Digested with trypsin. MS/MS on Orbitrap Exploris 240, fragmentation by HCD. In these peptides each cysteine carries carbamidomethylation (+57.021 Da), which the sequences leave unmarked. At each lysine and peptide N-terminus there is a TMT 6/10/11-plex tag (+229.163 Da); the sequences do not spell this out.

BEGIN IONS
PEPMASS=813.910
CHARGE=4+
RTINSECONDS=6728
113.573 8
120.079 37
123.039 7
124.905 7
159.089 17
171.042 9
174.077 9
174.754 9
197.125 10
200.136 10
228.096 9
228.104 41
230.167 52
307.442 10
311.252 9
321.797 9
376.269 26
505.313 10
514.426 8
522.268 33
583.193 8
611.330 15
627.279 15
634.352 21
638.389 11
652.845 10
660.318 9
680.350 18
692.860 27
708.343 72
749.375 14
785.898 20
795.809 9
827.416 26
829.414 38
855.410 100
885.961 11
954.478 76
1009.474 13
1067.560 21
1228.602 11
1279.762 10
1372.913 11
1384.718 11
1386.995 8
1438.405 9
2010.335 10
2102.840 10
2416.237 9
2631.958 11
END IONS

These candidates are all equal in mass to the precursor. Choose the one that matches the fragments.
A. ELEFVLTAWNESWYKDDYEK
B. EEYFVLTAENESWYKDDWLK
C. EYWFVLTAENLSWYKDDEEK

Select C (EYWFVLTAENLSWYKDDEEK).

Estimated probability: 0.99
Labelled peaks: 376.27 -> y1+; 505.31 -> y2+; 634.35 -> y3+; 749.38 -> y4+; 611.33 -> y6++; 1384.72 -> y7+; 692.86 -> y7++; 785.90 -> y8++; 829.41 -> y9++; 885.96 -> y10++; 522.27 -> b2+; 708.34 -> b3+; 855.41 -> b4+; 954.48 -> b5+; 1067.56 -> b6+; 680.35 -> a3+; 827.42 -> a4+; 120.08 -> immonium F; 159.09 -> immonium W; 230.17 -> whole tag